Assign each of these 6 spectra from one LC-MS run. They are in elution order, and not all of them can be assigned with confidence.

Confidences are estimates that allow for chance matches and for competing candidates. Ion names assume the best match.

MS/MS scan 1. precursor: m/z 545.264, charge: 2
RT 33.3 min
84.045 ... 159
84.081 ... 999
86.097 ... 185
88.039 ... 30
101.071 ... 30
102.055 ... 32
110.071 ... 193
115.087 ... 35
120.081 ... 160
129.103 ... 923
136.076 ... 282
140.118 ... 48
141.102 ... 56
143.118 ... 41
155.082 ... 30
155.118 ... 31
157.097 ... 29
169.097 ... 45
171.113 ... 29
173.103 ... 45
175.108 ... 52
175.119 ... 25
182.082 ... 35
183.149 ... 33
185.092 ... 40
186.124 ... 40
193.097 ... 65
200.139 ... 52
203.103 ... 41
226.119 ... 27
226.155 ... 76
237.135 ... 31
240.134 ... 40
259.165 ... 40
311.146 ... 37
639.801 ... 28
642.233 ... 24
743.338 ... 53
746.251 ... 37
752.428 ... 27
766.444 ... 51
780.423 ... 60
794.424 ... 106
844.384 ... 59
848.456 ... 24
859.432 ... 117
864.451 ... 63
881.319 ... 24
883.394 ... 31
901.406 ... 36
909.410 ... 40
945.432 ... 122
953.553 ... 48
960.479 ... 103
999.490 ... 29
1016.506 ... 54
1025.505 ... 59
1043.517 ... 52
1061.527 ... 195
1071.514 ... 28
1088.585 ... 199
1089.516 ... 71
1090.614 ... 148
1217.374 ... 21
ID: none found

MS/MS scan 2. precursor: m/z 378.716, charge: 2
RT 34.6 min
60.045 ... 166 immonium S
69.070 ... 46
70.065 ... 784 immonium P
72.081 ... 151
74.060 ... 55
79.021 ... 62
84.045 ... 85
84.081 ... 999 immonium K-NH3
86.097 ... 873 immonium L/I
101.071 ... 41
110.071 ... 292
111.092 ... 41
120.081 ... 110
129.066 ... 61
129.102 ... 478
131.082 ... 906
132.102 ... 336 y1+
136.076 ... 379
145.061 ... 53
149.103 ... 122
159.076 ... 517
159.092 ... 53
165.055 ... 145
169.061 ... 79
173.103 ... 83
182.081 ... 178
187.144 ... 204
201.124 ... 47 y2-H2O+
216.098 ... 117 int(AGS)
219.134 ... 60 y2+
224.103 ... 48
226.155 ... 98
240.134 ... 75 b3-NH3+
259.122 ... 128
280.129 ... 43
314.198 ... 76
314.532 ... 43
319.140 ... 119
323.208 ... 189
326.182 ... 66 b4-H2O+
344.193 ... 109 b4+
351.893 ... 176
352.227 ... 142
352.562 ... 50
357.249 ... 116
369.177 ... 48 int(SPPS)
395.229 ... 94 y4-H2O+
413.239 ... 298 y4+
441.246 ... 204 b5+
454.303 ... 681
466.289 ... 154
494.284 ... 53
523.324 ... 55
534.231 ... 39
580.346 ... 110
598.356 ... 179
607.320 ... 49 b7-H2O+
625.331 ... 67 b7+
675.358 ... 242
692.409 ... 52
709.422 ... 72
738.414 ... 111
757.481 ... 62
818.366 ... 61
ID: KAGSPPSI, medium, 80%

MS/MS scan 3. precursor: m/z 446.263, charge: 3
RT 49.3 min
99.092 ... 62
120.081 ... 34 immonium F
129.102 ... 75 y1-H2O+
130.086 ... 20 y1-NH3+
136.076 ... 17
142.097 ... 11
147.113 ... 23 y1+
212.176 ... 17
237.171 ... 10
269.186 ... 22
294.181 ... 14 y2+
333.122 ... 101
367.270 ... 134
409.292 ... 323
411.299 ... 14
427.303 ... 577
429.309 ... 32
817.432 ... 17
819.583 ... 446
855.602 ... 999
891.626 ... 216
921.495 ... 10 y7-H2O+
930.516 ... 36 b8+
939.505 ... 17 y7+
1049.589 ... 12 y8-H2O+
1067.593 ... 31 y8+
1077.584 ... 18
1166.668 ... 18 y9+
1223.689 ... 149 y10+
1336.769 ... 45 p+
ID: IGVKFRNDLFK, fairly high, 90%
Formula: C63H101N17O15
Bond coverage: 7 of 10

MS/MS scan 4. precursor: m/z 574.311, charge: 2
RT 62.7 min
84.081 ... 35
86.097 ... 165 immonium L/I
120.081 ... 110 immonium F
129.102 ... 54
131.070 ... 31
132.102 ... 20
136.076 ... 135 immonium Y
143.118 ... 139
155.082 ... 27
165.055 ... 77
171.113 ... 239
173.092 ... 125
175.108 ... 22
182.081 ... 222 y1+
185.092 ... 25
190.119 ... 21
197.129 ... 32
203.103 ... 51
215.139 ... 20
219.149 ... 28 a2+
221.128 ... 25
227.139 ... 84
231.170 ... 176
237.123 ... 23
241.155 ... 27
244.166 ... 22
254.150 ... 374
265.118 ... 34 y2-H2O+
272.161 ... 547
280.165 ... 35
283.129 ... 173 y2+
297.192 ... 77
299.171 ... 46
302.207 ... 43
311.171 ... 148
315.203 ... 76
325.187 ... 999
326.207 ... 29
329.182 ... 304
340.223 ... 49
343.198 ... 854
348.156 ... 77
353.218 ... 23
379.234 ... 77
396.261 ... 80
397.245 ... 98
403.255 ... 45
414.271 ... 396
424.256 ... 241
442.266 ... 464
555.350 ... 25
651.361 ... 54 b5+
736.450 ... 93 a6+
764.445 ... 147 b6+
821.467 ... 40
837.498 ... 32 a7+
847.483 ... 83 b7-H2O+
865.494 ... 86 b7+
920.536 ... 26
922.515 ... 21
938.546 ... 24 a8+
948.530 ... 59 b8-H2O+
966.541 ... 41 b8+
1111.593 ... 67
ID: FVRTFLTTY, fairly high, 90%
Formula: C56H82N12O14
Bond coverage: 4 of 8

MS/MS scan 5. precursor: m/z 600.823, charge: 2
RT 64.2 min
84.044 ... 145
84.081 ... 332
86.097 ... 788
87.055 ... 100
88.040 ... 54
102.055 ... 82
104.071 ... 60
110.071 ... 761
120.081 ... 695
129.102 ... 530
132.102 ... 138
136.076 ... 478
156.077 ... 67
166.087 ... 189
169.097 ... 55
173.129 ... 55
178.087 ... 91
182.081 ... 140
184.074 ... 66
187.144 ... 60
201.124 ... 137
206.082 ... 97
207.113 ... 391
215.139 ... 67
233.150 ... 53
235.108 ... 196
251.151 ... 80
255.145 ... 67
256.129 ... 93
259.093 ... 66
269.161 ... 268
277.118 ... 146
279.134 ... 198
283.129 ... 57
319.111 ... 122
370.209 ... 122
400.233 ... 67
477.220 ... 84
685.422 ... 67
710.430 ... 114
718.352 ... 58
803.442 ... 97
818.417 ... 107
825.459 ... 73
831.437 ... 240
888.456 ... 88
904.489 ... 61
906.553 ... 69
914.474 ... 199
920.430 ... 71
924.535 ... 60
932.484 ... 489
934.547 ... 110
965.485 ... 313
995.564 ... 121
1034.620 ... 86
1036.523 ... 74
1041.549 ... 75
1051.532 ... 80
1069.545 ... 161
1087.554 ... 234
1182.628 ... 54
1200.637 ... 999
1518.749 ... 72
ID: none found

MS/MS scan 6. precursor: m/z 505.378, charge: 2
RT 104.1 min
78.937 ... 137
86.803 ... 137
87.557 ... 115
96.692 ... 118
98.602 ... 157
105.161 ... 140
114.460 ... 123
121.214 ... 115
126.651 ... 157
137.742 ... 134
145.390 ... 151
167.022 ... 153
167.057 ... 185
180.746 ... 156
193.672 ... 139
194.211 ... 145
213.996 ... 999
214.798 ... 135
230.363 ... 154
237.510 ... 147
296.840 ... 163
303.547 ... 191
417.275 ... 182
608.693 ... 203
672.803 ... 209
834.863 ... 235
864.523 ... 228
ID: unknown

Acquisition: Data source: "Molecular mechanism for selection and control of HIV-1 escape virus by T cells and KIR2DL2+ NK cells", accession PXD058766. The study covers Homo sapiens and Human immunodeficiency virus 1. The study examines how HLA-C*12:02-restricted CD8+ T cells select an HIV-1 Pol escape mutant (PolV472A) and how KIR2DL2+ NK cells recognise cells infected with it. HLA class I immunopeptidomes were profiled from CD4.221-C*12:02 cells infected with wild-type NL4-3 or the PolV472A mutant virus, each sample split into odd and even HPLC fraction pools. HLA class I-peptide complexes immunoprecipitated with W6/32 from infected cells, acid-eluted, RP-HPLC pre-fractionated into odd/even pools; nanoLC C18 60 min gradient, Q Exactive HF-X DDA, HCD. The peptides were analyzed without enzymatic digestion.